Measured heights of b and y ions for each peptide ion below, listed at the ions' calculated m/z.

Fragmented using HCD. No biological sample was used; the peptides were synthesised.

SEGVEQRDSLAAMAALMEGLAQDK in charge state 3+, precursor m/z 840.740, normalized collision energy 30
891.424; 100 [y8+]
622.299; 74 [b12++]
1004.508; 69 [y9+]
760.384; 66 [y7+]
631.341; 65 [y6+]
461.235; 58 [y4+]
723.338; 57 [b14++]
1075.545; 56 [y10+]
1243.591; 37 [b12+]
1146.582; 34 [y11+]
586.781; 34 [b11++]
687.820; 32 [b13++]
758.857; 30 [b15++]
390.198; 27 [y3+]
262.140; 24 [y2+]
147.113; 24 [y1+]
1172.554; 21 [b11+]
373.172; 20 [b4+]
1101.517; 10 [b10+]
1277.623; 10 [y12+]
988.433; 9 [b9+]
494.720; 7 [b9++]
574.320; 7 [y5+]
1374.632; 7 [b13+]
551.262; 6 [b10++]

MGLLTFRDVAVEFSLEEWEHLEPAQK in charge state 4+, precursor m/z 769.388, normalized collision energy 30
443.261; 100 [y4+]
302.153; 57 [b3+]
871.923; 50 [y14++]
798.389; 45 [y13++]
1104.587; 44 [b10+]
189.069; 42 [b2+]
822.447; 31 [y7+]
698.331; 30 [y11++]
572.304; 28 [y5+]
981.834; 27 [y25+++]
951.489; 23 [y8+]
936.444; 21 [y15++]
754.873; 21 [y12++]
147.113; 19 [y1+]
925.133; 19 [y23+++]
1266.611; 19 [y10+]
1203.655; 19 [b11+]
685.388; 18 [y6+]
1137.569; 18 [y9+]
1332.698; 10 [b12+]
1033.550; 10 [b9+]
887.438; 10 [y22+++]
934.482; 9 [b8+]
985.978; 8 [y16++]
633.809; 8 [y10++]
275.171; 7 [y2+]
1252.120; 7 [b21++]
552.797; 6 [b10++]
1021.497; 6 [y17++]
853.755; 6 [y21+++]
517.279; 6 [b9++]

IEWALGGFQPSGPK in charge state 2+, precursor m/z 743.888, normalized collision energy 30
874.442; 100 [y9+]
874.446; 100 [b8+]
485.272; 44 [y5+]
987.526; 44 [y10+]
500.250; 34 [b4+]
817.420; 24 [y8+]
1058.563; 23 [y11+]
429.213; 23 [b3+]
243.134; 19 [b2+]
613.330; 12 [y6+]
613.334; 12 [b5+]
1244.642; 12 [y12+]
301.187; 8 [y3+]
760.399; 7 [y7+]
388.219; 7 [y4+]
622.825; 5 [y12++]
244.166; 5 [y2+]
147.113; 5 [y1+]
494.267; 3 [y10++]
670.356; 3 [b6+]
1002.504; 3 [b9+]
727.377; 2 [b7+]
687.346; 2 [y13++]

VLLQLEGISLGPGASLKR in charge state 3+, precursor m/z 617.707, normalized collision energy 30
819.981; 100 [y16++]
699.409; 98 [y14++]
213.160; 89 [b2+]
785.463; 72 [y8+]
763.438; 63 [y15++]
642.867; 54 [y13++]
728.441; 46 [y7+]
578.346; 36 [y12++]
985.579; 36 [y10+]
364.724; 36 [y7++]
393.235; 24 [y8++]
493.293; 23 [y10++]
175.119; 22 [y1+]
876.523; 19 [y17++]
326.244; 16 [b3+]
898.547; 16 [y9+]
1155.684; 13 [y12+]
631.389; 9 [y6+]
549.835; 8 [y11++]

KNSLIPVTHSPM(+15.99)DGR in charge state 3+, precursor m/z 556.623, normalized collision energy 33
556.761; 100 [y10++]
232.140; 74 [y2+]
591.255; 58 [y5+]
678.288; 55 [y6+]
556.345; 47 [b5+]
1112.515; 37 [y10+]
458.701; 26 [y8++]
815.346; 25 [y7+]
916.394; 24 [y8+]
539.306; 23 [b10++]
408.177; 18 [y7++]
853.514; 15 [b8+]
243.145; 13 [b2+]
752.466; 11 [b7+]
495.790; 9 [b9++]
443.261; 8 [b4+]
613.303; 8 [y11++]
296.131; 8 [y5++]
713.361; 7 [y13++]
770.383; 7 [y14++]
1015.463; 7 [y9+]
175.119; 7 [y1+]
508.235; 6 [y9++]
327.203; 4 [b6++]
330.177; 4 [b3+]
347.167; 4 [y3+]
494.203; 3 [y4+]
339.647; 2 [y6++]
653.398; 1 [b6+]
174.087; 1 [y3++]

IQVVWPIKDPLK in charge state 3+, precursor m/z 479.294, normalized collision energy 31
357.250; 100 [y3+]
810.508; 94 [y7+]
242.150; 56 [b2+]
498.797; 39 [y8++]
147.113; 32 [y1+]
405.758; 31 [y7++]
996.588; 22 [y8+]
597.866; 20 [y10++]
600.372; 15 [y5+]
341.218; 15 [b3+]
661.895; 12 [y11++]
472.277; 11 [y4+]
1095.656; 9 [y9+]
713.456; 9 [y6+]
260.197; 7 [y2+]
548.332; 6 [y9++]
440.287; 5 [b4+]
626.366; 4 [b5+]
723.419; 2 [b6+]
540.316; 1 [b9++]
588.842; 1 [b10++]
1079.625; 1 [b9+]
1176.678; 1 [b10+]
300.689; 1 [y5++]
645.384; 1 [b11++]

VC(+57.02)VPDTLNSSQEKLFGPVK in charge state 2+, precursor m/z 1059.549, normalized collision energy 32
880.465; 100 [y16++]
260.106; 87 [b2+]
1759.922; 53 [y16+]
1333.711; 30 [y12+]
400.255; 23 [y4+]
929.999; 22 [y17++]
1219.668; 20 [y11+]
547.324; 17 [y5+]
774.425; 13 [y14++]
1547.843; 13 [y14+]
660.408; 13 [y6+]
1446.795; 12 [y13+]
359.175; 12 [b3+]
1132.636; 10 [y10+]
788.503; 9 [y7+]
917.545; 9 [y8+]
343.234; 9 [y3+]
147.113; 5 [y1+]
831.938; 4 [y15++]
1045.604; 4 [y9+]
723.901; 3 [y13++]